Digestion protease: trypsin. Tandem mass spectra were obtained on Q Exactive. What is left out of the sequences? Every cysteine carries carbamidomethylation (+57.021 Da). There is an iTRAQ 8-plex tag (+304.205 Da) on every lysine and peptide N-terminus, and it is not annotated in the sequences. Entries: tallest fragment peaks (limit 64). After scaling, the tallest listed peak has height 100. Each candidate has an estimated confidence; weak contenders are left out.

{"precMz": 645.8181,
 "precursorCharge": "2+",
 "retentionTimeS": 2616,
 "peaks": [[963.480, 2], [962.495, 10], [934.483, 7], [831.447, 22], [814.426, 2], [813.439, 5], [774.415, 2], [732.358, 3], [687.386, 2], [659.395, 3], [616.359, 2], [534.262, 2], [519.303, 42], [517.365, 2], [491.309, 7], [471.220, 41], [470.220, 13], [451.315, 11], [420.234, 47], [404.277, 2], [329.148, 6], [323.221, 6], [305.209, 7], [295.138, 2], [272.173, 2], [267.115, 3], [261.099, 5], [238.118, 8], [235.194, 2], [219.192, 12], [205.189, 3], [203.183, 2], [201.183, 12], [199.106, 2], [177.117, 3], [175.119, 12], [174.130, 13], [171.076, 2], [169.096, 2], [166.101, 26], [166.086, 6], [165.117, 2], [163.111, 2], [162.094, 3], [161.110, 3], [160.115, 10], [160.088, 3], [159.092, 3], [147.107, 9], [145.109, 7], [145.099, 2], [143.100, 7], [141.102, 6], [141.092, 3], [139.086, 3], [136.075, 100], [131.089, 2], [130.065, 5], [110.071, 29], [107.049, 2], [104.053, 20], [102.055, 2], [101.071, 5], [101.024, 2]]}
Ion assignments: 166.09 (y_1) | 329.15 (y_2) | 420.23 (b_1) | 519.30 (b_2) | 616.36 (b_3) | 687.39 (b_4) | 774.42 (b_5) | 831.45 (b_6) | 962.50 (b_7) | 813.44 (b_6-18) | 491.31 (a_2) | 659.40 (a_4) | 141.10 (int PA-28) | 169.10 (int PA) | 104.05 (immonium M) | 136.08 (immonium Y) | 305.21 (whole tag)
Peptide call: DVPASGMYF
Match probability: 99%
Also possible: none in contention
Molecular formula: C52[13C]7H87N12[15N]O17S | Precursor error: -4.1 ppm | Share of listed intensity explained: 48% | Measured neutral mass: 1289.622 Da | Termini: one end was not made by the enzyme | Stretches of unproven order: none